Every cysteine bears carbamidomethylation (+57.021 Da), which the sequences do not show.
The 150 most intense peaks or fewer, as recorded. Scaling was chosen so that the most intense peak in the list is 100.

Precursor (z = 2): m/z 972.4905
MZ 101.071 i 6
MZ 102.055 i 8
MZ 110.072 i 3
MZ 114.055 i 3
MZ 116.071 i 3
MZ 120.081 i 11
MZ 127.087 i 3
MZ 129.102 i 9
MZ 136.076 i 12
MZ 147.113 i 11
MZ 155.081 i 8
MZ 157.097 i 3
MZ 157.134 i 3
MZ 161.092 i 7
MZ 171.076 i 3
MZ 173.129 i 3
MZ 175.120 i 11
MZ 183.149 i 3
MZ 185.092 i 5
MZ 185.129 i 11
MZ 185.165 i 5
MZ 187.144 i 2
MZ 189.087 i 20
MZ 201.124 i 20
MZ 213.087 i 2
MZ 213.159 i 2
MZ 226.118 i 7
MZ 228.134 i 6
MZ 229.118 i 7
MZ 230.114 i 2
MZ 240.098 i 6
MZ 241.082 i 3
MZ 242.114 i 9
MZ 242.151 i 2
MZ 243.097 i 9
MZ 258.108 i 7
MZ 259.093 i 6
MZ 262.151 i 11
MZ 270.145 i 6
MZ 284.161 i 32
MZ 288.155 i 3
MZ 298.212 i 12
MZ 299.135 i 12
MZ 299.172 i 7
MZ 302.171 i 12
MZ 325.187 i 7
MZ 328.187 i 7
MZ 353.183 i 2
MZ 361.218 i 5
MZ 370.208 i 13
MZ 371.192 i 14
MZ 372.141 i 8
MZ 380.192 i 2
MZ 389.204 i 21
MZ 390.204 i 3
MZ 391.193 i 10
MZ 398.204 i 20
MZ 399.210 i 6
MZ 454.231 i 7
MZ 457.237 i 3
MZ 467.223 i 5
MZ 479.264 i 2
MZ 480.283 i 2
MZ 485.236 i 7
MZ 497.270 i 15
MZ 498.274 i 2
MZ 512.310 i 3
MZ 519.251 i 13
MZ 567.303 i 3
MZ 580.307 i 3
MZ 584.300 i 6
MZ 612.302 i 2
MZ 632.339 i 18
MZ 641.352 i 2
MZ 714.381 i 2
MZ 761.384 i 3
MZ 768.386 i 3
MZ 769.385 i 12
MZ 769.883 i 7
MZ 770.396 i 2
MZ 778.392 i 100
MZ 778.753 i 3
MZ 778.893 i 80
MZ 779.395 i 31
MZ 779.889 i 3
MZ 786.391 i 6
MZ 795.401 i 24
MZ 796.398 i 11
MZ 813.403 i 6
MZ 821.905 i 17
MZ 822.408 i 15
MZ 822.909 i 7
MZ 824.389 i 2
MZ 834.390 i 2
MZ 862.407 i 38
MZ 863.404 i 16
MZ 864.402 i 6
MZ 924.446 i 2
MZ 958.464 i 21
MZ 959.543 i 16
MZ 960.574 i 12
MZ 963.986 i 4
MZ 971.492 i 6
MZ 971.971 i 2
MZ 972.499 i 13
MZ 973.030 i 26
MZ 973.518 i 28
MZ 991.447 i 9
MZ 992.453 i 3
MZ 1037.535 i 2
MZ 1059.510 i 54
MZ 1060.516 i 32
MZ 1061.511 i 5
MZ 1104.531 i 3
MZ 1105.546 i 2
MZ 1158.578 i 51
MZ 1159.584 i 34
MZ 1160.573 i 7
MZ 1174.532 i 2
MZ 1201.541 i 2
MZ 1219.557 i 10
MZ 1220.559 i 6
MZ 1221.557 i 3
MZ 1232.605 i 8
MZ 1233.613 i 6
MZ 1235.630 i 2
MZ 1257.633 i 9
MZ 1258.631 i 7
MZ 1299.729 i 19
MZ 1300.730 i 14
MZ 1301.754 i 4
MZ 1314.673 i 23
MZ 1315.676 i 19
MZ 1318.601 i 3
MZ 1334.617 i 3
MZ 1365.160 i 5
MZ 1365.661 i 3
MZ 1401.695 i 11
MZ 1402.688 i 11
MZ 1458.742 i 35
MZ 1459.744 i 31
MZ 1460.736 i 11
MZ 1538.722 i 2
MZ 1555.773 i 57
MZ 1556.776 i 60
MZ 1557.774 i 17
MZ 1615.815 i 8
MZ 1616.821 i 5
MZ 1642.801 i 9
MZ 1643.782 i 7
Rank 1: TSLSPGSGVVTYYLQESGV
Conf.: 0.90
Modifications: none; Matched intensity: 47%; Bonds covered: 13 of 18; Protein's organism: Homo sapiens; Measured neutral mass: 1942.966 Da; Order not fixed by the main ion series: T1-S2, Q15-V19
Fragment assignments: 1556.776 = y15 iso1, 1555.773 = y15, 1059.510 = y9, 1158.578 = y10, 1458.742 = y14, 1159.584 = y10 iso1, 284.161 = b3-H2O, 1060.516 = y9 iso1, 1459.744 = y14 iso1, 795.401 = y7, 1314.673 = y12, 389.204 = b4, 958.464 = y8, 398.204 = internal PGSGV, 189.087 = b2, 1315.676 = y12 iso1, 632.339 = y6, 1557.774 = y15 iso2, 497.270 = internal PGSGVV, 371.192 = b4-H2O, 519.251 = y5, 299.135 = internal PGSG, 302.171 = b3, 136.076 = immonium Y, 1460.736 = y14 iso2, 796.398 = y7 iso1, 1401.695 = y13, 1402.688 = y13 iso1, 1642.801 = y16, 1257.633 = y11, 242.114 = internal SPG, 102.055 = immonium E, 1258.631 = y11 iso1, 161.092 = a2, 399.210 = internal PGSGV iso1, 786.391 = b9, 270.145 = internal SLS-H2O, 101.071 = immonium Q, 1061.511 = y9 iso2, 963.986 = precursor-NH3++, 390.204 = b4 iso1, 171.076 = b2-H2O, 768.386 = b9-H2O, 288.155 = internal SLS, 157.097 = y2-H2O, 498.274 = internal PGSGVV iso1, 1538.722 = y15-NH3, 612.302 = b7-H2O

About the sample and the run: Organism of origin: Homo sapiens. Conditions of this sample: material: cell line; strain: A2780CP70. Fragmentation method: HCD.